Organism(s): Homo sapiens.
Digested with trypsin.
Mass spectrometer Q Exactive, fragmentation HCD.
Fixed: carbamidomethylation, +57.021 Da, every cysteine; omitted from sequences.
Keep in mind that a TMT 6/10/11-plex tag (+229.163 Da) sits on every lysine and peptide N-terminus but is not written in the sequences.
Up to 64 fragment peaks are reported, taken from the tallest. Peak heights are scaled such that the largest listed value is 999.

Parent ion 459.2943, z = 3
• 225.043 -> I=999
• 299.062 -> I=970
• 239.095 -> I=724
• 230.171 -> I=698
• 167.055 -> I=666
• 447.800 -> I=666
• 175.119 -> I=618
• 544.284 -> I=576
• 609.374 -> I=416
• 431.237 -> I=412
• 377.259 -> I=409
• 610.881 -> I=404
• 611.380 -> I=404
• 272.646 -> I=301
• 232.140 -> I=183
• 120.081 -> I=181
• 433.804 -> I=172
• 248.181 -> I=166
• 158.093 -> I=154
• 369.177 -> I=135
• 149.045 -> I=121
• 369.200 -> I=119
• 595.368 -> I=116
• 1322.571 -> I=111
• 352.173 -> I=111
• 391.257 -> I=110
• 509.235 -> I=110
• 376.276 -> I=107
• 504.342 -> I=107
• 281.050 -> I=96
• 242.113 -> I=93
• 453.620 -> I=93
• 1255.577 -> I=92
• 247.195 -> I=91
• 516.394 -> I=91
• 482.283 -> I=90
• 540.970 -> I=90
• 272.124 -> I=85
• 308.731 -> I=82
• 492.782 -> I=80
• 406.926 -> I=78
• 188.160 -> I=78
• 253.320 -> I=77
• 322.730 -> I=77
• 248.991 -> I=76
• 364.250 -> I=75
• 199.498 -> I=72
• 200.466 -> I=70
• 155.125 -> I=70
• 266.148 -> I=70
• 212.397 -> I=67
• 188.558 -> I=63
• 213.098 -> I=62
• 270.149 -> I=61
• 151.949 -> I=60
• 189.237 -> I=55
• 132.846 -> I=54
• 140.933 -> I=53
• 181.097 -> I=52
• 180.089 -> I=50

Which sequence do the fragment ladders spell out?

The precursor at m/z 459.2943, charge 3+, has a neutral mass of 1374.861 Da.

y ions in order from the C-terminus, measured from water plus a proton (19.018):
y1 175.119: +156.101 = R
y2 232.140: +57.021 = G
y3 369.200: +137.060 = H
y4 482.283: +113.083 = L/I
y5 595.368: +113.085 = L/I
From the last y ion up to MH+: 780.50 = residues left unassigned

Putting the steps together: <780.50>LLHGR. This is not a full sequence. I and L are not distinguished.

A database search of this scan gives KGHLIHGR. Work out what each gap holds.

The gap of 780.50 is [TMT6plex]-K[TMT6plex]GH, calculated 780.501.
Calculated mass 1374.861 Da; observed 1374.861 Da.

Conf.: confident, 99%
Explained peaks:
* 158.093 = y1-NH3
* 175.119 = y1
* 230.171 = cleaved tag
* 232.140 = y2
* 322.730 = b2^2
* 352.173 = y3-NH3
* 369.200 = y3
* 391.257 = b3^2
* 447.800 = b4^2
* 453.620 = precursor-NH3^3
* 482.283 = y4
* 504.342 = b5^2
* 595.368 = y5